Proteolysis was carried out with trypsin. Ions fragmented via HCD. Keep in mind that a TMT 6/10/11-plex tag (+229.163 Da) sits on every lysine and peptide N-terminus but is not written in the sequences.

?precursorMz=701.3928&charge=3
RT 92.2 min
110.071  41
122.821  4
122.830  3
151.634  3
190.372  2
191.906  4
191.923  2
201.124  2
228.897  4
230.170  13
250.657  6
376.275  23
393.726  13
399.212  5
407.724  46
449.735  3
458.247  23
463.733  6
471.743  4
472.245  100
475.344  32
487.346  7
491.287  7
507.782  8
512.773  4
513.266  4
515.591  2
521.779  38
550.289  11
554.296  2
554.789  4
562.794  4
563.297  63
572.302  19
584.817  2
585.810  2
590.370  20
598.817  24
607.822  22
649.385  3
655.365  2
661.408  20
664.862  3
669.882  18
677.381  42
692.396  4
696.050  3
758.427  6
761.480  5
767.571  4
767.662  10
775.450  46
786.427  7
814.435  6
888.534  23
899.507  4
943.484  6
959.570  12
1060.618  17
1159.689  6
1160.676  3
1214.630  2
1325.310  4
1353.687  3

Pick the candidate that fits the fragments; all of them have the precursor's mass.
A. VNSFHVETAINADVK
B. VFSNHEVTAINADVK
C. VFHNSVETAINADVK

Answer: B, VFSNHEVTAINADVK. b and y ions matched: 15 for A, 18 for B and 14 for C.

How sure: confident
Labelled peaks: y1 +K (376.275) | y2 +V (475.344) | y3 +D (590.370) | y4 +A (661.408) | y5 +N (775.450) | y6 +I (888.534) | y7 +A (959.570) | y8 +T (1060.618) | y9 +V (1159.689) | b4 (677.381) | b5 +H (814.435) | b5++ (407.724) | b6 +E (943.484) | b6++ (472.245) | b7++ +V (521.779) | b8++ +T (572.302) | b9 +A (1214.630) | b9++ (607.822) | y5-NH3 (758.427) | b5-NH3++ (399.212) | b6-NH3++ (463.733) | b7-H2O++ (512.773) | b7-NH3++ (513.266) | b8-H2O++ (563.297) | b9-H2O++ (598.817) | a4 (649.385) | internal-VT (201.124) | imm H (110.071) | intact tag (230.170)